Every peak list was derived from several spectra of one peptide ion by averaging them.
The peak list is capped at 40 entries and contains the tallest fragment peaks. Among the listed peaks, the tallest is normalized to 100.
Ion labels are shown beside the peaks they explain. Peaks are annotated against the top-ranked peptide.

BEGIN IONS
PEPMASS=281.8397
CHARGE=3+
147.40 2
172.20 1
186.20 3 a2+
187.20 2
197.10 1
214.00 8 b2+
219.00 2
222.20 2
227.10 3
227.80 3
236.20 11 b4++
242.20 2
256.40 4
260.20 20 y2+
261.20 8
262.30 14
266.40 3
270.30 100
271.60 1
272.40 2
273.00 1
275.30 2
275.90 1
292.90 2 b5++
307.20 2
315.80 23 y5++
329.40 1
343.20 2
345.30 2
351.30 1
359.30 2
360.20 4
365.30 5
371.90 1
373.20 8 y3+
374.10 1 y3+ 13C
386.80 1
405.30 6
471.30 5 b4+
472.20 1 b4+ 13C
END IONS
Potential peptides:
- GREQILK (95%)
Modifications: none
Calculated monoisotopic mass: 842.4974 Da
Explained intensity: 31%
Backbone bonds with an ion: 3 of 6
Stretches of unproven order: G1-R2, E3-Q4, L6-K7

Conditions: Taxonomy: Escherichia coli. Method used for fragmentation: CID. Fragment masses are of low resolution, good to about 0.5 m/z.